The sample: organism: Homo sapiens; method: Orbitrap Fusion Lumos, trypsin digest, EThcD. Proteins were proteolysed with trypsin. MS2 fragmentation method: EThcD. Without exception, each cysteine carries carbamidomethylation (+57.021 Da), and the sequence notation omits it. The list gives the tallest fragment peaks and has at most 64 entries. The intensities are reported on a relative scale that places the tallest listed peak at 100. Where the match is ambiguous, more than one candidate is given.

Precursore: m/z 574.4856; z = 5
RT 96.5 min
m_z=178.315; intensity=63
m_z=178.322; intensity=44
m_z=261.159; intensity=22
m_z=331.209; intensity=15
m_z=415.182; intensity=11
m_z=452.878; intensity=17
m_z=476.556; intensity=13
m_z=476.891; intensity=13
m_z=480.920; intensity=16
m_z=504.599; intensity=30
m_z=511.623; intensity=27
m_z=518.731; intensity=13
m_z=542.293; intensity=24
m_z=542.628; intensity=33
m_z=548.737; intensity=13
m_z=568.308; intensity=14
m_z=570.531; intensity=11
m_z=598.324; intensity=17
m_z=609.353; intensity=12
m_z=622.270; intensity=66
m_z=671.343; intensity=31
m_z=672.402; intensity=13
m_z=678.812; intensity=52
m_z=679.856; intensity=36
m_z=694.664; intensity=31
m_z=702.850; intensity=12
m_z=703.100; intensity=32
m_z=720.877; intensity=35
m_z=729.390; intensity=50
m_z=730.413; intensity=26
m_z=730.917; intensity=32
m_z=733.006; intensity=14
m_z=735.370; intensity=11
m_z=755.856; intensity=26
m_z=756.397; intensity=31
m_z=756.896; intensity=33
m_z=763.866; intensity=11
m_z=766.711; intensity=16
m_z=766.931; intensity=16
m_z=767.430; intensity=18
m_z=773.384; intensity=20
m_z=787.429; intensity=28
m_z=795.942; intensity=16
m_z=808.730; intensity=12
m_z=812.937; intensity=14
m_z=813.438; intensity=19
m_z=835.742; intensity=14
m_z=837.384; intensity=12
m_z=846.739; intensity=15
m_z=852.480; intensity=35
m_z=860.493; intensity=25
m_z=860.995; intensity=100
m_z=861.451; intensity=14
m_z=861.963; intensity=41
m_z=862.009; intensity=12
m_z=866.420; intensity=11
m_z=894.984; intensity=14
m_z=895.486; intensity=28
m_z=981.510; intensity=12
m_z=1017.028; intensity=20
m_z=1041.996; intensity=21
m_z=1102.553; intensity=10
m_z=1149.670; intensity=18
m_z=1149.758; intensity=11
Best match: ANKDLLDHGTLYVAIFDAGDGNADHPK at M+1 (prob. 85%); alternatively ANKDLLDHGTLYVAIFDAGNGDADHPK at M+1 (prob. 5%)
The fragments do not clearly separate these candidates.
PTMs: none | Matched intensity: 53% | Bonds covered: 13 of 26 | Residues the ladder does not order: A1-K3, D4-L5, H8-G9, T10-L11, D17-G21, A23-K27
Labelled peaks for the leading candidate:
548.737 → y11^2
622.270 → y12^2
415.182 → y12^3
678.812 → y13^2
452.878 → y13^3
476.556 → y14^3
763.866 → y15^2
755.856 → z15^2
837.384 → z16^2
694.664 → z20^3
733.006 → z21^3
846.739 → z24^3
542.293 → b5
671.343 → b12^2
720.877 → b13^2
480.920 → b13^3
756.397 → b14^2
504.599 → b14^3
812.937 → b15^2
331.209 → c3
672.402 → c6
787.429 → c7
981.510 → c9
598.324 → c11^2
679.856 → c12^2
729.390 → c13^2
894.984 → c16^2
1102.553 → c21^2
735.370 → c21^3
773.384 → c22^3
261.159 → int. IF
476.891 → y14^3 13C
756.896 → b14^2 13C
813.438 → b15^2 13C
895.486 → c16^2 13C